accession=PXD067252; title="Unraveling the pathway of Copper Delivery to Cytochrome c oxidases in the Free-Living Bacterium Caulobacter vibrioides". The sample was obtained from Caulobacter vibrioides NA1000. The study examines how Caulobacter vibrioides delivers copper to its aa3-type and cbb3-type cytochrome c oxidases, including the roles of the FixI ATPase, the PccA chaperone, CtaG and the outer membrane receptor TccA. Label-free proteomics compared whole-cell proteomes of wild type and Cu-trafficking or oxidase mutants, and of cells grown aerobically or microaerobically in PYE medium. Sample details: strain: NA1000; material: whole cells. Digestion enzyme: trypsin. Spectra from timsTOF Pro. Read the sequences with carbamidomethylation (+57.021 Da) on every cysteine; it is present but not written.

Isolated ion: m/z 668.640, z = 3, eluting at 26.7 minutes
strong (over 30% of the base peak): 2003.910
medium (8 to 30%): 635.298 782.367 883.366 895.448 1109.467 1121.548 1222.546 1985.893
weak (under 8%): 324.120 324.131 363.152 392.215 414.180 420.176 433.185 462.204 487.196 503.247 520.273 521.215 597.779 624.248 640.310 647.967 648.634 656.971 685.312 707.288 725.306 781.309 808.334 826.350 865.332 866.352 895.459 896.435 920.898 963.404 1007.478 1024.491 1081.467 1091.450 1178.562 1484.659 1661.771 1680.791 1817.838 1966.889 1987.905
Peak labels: {"324.131": "b3", "363.152": "b6²⁺", "392.215": "y4", "433.185": "b8-H2O²⁺", "487.196": "b4", "503.247": "y5-NH3", "520.273": "y5", "624.248": "b5", "635.298": "y6", "640.310": "y12²⁺", "685.312": "b12²⁺", "707.288": "b6-H2O", "725.306": "b6", "782.367": "y7", "808.334": "b7-H2O", "826.350": "b7", "883.366": "b8", "895.448": "y8", "920.898": "b17-NH3²⁺", "1007.478": "y9-NH3", "1024.491": "y9", "1081.467": "a10", "1091.450": "b10-H2O", "1109.467": "b10", "1121.548": "y10", "1178.562": "y11", "1222.546": "b11", "1484.659": "b13", "1680.791": "y15", "1817.838": "y16", "2003.910": "p"}
Putative peptide: DAHYHTTGPEIFDQTSGK [very high]
Calculated mass: 2002.9021 Da
Matched intensity: 86%
Protein's organism: Caulobacter vibrioides
Neutral mass: 2002.898 Da
Order taken from the database: D1-A2, T15-K18